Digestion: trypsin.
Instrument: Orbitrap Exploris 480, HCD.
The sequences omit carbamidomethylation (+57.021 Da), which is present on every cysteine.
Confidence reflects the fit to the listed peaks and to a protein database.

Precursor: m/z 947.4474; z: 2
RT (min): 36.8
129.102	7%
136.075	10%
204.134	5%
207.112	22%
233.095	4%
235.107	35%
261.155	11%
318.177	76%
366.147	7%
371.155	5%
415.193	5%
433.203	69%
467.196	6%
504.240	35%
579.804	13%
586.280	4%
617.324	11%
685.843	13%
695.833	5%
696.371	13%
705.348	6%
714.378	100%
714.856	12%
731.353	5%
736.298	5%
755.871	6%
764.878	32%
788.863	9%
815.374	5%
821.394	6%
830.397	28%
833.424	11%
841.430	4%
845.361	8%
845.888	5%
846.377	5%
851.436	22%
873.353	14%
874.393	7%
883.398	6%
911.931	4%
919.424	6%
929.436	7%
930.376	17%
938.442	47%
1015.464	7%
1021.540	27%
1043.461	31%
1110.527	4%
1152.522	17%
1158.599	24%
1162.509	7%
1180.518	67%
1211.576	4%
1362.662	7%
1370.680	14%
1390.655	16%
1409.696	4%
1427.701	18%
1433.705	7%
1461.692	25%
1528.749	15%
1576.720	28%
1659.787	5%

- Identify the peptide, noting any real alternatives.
  1. AYMTGPDHGIHPLAN(+0.98)GGGK: 99%

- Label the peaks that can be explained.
  204.13 (y2) | 261.16 (y3) | 318.18 (y4) | 433.20 (y5) | 504.24 (y6) | 617.32 (y7) | 714.38 (y8) | 851.44 (y9) | 1021.54 (y11) | 1158.60 (y12) | 579.80 (y12++) | 1370.68 (y14) | 685.84 (y14++) | 1427.70 (y15) | 1528.75 (y16) | 764.88 (y16++) | 1659.79 (y17) | 830.40 (y17++) | 911.93 (y18++) | 235.11 (b2) | 366.15 (b3) | 467.20 (b4) | 736.30 (b7) | 873.35 (b8) | 930.38 (b9) | 1043.46 (b10) | 1180.52 (b11) | 1390.66 (b13) | 695.83 (b13++) | 1461.69 (b14) | 731.35 (b14++) | 1576.72 (b15) | 788.86 (b15++) | 845.89 (b17++) | 874.39 (b18++) | 129.10 (y1-H2O) | 1409.70 (y15-H2O) | 705.35 (y15-H2O++) | 755.87 (y16-H2O++) | 821.39 (y17-H2O++) | 1162.51 (b11-H2O) | 207.11 (a2) | 845.36 (a8) | 1015.46 (a10) | 1152.52 (a11) | 1362.66 (a13) | 1433.71 (a14) | 938.44 (prec-H2O++) | 233.10 (int MT) | 371.16 (int TGPD) | 136.08 (immonium Y)